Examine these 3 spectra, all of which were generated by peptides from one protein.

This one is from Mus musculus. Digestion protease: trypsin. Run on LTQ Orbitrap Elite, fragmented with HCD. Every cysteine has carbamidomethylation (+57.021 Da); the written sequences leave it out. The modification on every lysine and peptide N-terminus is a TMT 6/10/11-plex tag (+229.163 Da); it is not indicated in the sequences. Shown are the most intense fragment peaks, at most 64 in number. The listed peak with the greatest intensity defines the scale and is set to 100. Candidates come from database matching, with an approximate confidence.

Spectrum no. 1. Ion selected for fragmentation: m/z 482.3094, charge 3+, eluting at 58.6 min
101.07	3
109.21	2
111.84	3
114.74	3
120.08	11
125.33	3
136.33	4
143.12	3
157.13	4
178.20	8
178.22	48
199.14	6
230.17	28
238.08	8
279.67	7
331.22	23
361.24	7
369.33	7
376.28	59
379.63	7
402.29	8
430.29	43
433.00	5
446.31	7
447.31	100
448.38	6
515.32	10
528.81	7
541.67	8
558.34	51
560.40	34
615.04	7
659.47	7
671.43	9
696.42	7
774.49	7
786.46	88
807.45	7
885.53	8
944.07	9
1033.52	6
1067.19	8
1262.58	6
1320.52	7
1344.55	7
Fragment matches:
376.28 y1
447.31 y2
560.40 y3
659.47 y4
774.49 y5
331.22 b1
430.29 b2
558.34 b3
671.43 b4
786.46 b5
885.53 b6
402.29 a2
101.07 Imm-Q
230.17 cleaved tag
Ranking:
#1 TVQLDVLAK (very strong)

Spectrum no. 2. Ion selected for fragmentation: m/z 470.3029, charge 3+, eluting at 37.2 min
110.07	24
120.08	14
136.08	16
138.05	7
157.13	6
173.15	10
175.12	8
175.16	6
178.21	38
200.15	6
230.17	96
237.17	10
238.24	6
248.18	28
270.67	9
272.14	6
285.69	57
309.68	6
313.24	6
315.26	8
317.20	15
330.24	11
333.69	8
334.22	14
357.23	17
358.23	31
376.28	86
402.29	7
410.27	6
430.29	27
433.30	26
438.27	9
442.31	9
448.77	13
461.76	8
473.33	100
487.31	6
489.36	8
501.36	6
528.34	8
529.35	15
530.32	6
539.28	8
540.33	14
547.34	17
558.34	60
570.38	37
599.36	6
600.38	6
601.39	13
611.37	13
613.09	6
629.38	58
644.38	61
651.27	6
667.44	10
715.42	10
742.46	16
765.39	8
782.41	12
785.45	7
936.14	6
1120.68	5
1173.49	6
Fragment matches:
376.28 y1
473.33 y2
237.17 y2^2
570.38 y3
285.69 y3^2
334.22 y4^2
358.23 b1
558.34 b3
629.38 b4
540.33 b3-18
611.37 b4-18
330.24 a1
601.39 a4
230.17 cleaved tag
Ranking:
#1 QISAIPPPK (very strong)

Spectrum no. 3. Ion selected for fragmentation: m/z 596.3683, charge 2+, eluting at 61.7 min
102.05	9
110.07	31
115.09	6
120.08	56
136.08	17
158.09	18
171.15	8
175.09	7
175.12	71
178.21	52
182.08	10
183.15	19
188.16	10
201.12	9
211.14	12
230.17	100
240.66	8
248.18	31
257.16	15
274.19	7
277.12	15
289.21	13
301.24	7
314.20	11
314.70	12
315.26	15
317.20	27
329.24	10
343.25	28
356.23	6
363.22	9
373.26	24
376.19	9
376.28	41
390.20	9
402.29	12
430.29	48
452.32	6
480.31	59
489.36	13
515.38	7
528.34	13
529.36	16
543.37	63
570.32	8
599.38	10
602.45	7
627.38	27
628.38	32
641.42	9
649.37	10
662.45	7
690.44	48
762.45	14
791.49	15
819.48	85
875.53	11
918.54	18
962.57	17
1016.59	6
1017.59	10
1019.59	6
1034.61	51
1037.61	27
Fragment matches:
175.12 y1
274.19 y2
373.26 y3
649.37 y5
762.45 y6
875.53 y7
317.20 b1
430.29 b2
543.37 b3
690.44 b4
819.48 b5
918.54 b6
158.09 y1-17
257.16 y2-17
356.23 y3-17
289.21 a1
402.29 a2
515.38 a3
662.45 a4
791.49 a5
376.19 internal FEV
390.20 internal IFE
102.05 Imm-E
120.08 Imm-F
230.17 cleaved tag
Ranking:
#1 SLIFEVVR (very strong)

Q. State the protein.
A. Myotilin (Myot, Q9JIF9).

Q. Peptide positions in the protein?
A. SLIFEVVR (305-312), TVQLDVLAK (333-341), QISAIPPPK (369-377).

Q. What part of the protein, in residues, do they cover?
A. Of 496 residues, they cover 26 (5%).